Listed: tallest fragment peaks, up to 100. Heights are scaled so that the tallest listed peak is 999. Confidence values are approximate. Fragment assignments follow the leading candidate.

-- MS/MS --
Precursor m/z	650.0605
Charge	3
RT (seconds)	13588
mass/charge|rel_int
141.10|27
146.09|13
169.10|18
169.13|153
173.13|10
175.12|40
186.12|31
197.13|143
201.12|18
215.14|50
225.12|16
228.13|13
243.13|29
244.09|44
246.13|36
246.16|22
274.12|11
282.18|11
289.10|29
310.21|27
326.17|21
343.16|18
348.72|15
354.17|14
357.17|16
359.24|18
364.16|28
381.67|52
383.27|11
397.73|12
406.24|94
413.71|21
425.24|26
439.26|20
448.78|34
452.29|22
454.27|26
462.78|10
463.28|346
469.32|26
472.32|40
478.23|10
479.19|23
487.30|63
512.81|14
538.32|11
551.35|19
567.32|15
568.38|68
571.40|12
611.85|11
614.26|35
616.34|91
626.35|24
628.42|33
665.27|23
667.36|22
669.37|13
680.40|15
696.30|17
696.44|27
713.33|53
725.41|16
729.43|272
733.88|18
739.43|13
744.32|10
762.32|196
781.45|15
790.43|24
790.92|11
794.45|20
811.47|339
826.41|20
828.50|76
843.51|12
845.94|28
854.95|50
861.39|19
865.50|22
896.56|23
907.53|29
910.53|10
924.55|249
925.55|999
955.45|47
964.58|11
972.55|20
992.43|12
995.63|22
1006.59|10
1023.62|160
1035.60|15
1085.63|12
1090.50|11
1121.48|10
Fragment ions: 175.12 [y_1 +R], 246.16 [y_2 +A], 359.24 [y_3 +I], 487.30 [y_4 +Q], 616.34 [y_5 +E], 729.43 [y_6 +L], 828.50 [y_7 +V], 925.55 [y_8 +P], 463.28 [y_8++], 512.81 [y_9++ +V], 469.32 [b_4], 568.38 [b_5 +V], 696.44 [b_6 +Q], 348.72 [b_6++], 811.47 [b_7 +D], 406.24 [b_7++], 924.55 [b_8 +L], 462.78 [b_8++], 1023.62 [b_9 +V], 282.18 [b_2-NH3], 141.10 [b_2-H2O++], 452.29 [b_4-NH3], 551.35 [b_5-NH3], 397.73 [b_7-NH3++], 907.53 [b_8-NH3], 454.27 [b_8-NH3++], 1006.59 [b_9-NH3], 896.56 [a_8], 995.63 [a_9], 169.13 [int(VP-CO)], 197.13 [int(VP)], 215.14 [int(LE-CO)], 225.12 [int(LE-H2O)], 228.13 [int(VQ)], 243.13 [int(LE)], 244.09 [int(QD)], 310.21 [int(LVP)], 343.16 [int(VQD)], 357.17 [int(QDL)], 383.27 [int(IGLV)], 425.24 [int(DLVP)], 439.26 [int(PVLE)], 567.32 [int(PVLEQ)], 680.40 [int(PVLEQI)]
Call: K[Carbamidomethyl]IGLVQDLVPVLEQIAR
P(correct): 0.40
Competing matches: [Carbamidomethyl]-KIGLVQDLVPVLEQIAR (0.35)
These differ only in where the modification sits.

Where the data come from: The sample: organism: Synechococcus; treatment: cyanophage infection. Enzyme used for proteolysis: trypsin. How were the spectra acquired? On Q Exactive, using HCD.